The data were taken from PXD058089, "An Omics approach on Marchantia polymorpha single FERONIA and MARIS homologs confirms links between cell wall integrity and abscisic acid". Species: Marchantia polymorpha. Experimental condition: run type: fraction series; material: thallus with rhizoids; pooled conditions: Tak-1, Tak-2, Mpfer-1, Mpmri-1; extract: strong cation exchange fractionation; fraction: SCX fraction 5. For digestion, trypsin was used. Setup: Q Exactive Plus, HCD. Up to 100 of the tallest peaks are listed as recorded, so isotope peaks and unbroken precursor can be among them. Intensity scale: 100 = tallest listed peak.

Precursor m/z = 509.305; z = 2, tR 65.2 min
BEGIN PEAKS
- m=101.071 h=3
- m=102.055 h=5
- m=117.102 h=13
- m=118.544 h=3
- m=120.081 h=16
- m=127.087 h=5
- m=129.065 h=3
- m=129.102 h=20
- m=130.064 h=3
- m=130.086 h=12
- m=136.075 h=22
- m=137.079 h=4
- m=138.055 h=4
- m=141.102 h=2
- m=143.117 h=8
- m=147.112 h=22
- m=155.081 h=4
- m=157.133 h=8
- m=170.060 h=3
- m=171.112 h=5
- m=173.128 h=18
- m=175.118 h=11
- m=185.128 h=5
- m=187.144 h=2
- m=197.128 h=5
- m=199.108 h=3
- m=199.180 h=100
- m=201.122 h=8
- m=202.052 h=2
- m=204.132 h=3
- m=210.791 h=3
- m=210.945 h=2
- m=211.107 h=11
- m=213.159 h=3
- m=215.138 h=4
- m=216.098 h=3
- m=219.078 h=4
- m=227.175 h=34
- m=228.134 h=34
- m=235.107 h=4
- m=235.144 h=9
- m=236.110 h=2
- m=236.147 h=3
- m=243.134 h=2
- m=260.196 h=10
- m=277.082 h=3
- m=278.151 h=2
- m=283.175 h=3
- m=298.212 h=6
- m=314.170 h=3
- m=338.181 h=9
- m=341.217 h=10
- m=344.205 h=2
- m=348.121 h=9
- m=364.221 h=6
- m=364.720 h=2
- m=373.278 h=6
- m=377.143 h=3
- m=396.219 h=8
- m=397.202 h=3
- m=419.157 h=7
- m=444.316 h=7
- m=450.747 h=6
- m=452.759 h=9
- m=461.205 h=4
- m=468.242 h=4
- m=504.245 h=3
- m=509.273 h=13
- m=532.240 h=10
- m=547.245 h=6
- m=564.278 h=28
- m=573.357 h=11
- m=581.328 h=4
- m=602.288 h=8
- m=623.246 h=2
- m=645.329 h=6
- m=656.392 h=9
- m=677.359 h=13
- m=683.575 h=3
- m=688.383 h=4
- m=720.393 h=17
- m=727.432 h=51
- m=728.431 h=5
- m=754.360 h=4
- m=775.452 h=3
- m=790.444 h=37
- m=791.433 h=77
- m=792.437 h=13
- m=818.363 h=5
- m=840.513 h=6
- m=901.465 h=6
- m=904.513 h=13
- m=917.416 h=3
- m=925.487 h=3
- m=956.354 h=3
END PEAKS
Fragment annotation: imm E = 102.055, y1-18 = 129.102, y1-17 = 130.086, y1 = 147.112, a2 = 199.180, b2 = 227.175, y2 = 260.196, b3 = 298.212, int EAL = 314.170, int AM[+15.9949]E = 348.121, y7-64^2 = 364.221, y7-64^2 isotope = 364.720, y3 = 373.278, y7^2 = 396.219, int AM[+15.9949]EA = 419.157, y4 = 444.316, y8^2 = 452.759, int LAM[+15.9949]E = 461.205, y5 = 573.357, b6-64 = 581.328, b6 = 645.329, y6-64 = 656.392, y6 = 720.393, y7-64 = 727.432, y7-64 isotope = 728.431, y7 = 791.433, y7 isotope = 792.437, y8-64 = 840.513, y8 = 904.513
Sequence: LLAM[+15.9949]EALLK, very strong
Mods: oxidation on M4 | Intensity explained: 52% | Protein's organism: Marchantia polymorpha | Measured neutral mass: 1016.595 Da | Residues the ladder does not order: none